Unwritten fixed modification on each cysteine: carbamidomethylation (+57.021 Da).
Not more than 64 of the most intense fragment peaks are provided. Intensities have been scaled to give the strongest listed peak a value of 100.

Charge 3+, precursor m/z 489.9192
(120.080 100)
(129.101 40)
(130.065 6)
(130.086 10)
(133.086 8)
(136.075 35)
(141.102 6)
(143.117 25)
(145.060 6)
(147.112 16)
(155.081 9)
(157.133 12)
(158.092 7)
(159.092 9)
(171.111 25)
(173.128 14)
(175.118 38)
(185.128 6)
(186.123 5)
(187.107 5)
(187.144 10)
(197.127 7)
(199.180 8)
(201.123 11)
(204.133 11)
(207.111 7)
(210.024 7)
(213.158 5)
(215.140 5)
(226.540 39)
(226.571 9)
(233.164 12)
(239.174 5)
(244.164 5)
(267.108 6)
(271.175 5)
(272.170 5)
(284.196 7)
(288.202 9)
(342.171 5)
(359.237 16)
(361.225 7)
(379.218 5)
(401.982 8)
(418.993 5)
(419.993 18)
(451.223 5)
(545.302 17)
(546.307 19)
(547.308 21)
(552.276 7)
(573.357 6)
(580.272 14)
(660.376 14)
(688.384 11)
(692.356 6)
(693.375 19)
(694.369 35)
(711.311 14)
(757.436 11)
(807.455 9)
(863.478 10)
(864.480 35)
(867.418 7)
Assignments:
175.12	y1 +R
288.20	y2 +L
359.24	y3 +A
660.38	y6 +GLM
757.44	y7 +P
379.22	y7^2
185.13	b2 +LA
451.22	b4 +EH
580.27	b5 +E
711.31	b6 +M
158.09	y1-17
271.18	y2-17
157.13	a2
552.28	a5
Rank 1: LAEHEMPGLMALR
Estimated confidence: 0.70
Alternatives: LAEHEMPGLMAIR (prob. 0.25)
The I/L forms fit the peaks equally well.

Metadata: Sample conditions: material: tomb wall material. Enzyme used for proteolysis: trypsin. The data come from Orbitrap Exploris 480.